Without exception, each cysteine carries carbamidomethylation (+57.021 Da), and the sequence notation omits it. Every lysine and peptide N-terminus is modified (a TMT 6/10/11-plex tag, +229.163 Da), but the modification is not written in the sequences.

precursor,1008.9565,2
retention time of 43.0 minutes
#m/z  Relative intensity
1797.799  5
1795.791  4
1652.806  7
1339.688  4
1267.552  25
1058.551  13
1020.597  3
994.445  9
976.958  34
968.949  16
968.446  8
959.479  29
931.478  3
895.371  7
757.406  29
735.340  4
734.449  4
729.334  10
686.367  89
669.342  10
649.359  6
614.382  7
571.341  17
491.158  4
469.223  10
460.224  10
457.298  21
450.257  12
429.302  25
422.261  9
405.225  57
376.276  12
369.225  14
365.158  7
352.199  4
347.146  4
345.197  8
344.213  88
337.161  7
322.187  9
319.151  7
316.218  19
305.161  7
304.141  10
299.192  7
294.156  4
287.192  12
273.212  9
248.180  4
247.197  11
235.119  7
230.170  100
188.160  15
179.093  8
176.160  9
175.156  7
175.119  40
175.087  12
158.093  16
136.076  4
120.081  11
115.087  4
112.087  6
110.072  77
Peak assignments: immonium R-NH3 at 112.087, immonium F at 120.081, y1-NH3 at 158.093, y1 at 175.119, whole tag at 230.170, y2-NH3 at 305.161, a1 at 316.218, y2 at 322.187, b1 at 344.213, y3-CH4SO at 405.225, a2 at 429.302, b2 at 457.298, y3 at 469.223, int(CTND) at 491.158, b3 at 571.341, b4-NH3 at 669.342, b4 at 686.367, y6-CH4SO at 735.340, b5 at 757.406, y7-CH4SO at 895.371, b6 at 959.479, prec-CH4SO^2 at 976.958, y8-CH4SO at 994.445, b7 at 1058.551, y10-CH4SO at 1267.552
Possible sequences:
- NINDAW[Oxidation]VCTNDM[Oxidation]FR (prob. 90%)
Formula: C82[13C]4H130N23[15N]O28S2 | Intensity explained: 65% | Backbone bonds with an ion: 10 of 13 | Observed mass: 2015.898 Da

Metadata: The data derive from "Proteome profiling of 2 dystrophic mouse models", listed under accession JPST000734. Organism(s): Mus musculus. The sample: strain: C57BL/6 background; material: tibialis anterior muscle; health: mixed: healthy and Duchenne muscular dystrophy models; time: 80 weeks of age; multiplexed genotypes: wild type, mdx, mdx52 (3 mice each); fraction: IEF fraction 25. Proteolysis was carried out with trypsin. Note that the data were acquired on Q Exactive with HCD fragmentation.